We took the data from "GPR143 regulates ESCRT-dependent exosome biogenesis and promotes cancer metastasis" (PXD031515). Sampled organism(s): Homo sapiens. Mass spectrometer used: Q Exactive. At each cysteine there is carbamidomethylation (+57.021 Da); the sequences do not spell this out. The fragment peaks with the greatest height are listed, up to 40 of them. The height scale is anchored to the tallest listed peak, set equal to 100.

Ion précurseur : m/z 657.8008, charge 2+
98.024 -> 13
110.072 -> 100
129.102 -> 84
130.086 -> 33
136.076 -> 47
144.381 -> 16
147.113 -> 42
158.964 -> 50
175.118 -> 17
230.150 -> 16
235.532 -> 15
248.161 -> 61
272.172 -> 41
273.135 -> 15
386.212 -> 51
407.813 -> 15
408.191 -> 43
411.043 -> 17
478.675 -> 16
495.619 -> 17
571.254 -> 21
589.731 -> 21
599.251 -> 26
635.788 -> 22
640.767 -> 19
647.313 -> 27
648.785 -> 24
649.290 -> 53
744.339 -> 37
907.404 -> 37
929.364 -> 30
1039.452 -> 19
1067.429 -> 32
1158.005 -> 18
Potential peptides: {"RTQPCTYCTK": "99%"}
Modified residues: only the fixed ones | Error: +1.1 ppm | Protein: TNF receptor-associated factor 4 (TRAF4, Q9BUZ4) | Organism: Homo sapiens | Observed mass: 1313.587 Da | Residues whose order the peaks leave open: R1-Q3, P4-T6
Peaks accounted for:
98.024 -> 13 n/a
110.072 -> 100 n/a
129.102 -> 84 y1-H2O
130.086 -> 33 y1-NH3
136.076 -> 47 immonium Y
144.381 -> 16 n/a
147.113 -> 42 y1
158.964 -> 50 n/a
175.118 -> 17 n/a
230.150 -> 16 y2-H2O
235.532 -> 15 n/a
248.161 -> 61 y2
272.172 -> 41 n/a
273.135 -> 15 n/a
386.212 -> 51 b3
407.813 -> 15 n/a
408.191 -> 43 y3
411.043 -> 17 n/a
478.675 -> 16 n/a
495.619 -> 17 n/a
571.254 -> 21 y4
589.731 -> 21 n/a
599.251 -> 26 n/a
635.788 -> 22 n/a
640.767 -> 19 n/a
647.313 -> 27 n/a
648.785 -> 24 p-H2O 2+
649.290 -> 53 p-NH3 2+
744.339 -> 37 b6
907.404 -> 37 b7
929.364 -> 30 y7
1039.452 -> 19 y8-H2O
1067.429 -> 32 b8
1158.005 -> 18 n/a